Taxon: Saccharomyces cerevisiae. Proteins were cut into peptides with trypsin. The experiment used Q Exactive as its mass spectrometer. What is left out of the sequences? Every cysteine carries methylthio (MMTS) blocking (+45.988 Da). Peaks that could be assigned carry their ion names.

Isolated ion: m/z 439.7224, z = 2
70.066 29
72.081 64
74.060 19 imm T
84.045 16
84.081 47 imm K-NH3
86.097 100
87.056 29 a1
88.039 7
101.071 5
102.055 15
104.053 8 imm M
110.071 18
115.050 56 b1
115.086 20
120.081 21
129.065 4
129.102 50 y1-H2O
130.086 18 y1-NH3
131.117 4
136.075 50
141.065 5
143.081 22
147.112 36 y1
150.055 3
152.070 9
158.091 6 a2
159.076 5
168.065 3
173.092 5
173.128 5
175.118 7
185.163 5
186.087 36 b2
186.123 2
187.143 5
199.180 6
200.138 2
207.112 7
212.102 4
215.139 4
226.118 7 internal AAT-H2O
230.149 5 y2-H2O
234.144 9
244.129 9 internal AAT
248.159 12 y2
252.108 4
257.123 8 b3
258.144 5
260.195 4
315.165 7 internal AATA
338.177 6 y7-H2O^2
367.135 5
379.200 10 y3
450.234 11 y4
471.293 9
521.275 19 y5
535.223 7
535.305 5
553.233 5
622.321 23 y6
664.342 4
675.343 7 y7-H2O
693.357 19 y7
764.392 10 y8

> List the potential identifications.
1) (carb)-AAATAAMTK (0.85)

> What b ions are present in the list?
b1, b2 and b3.

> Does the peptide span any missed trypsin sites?
No site was missed.

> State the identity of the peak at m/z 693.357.
Assignment for m/z 693.357: y7, i.e. the last 7 residues (ATAAMTK), charge 1+.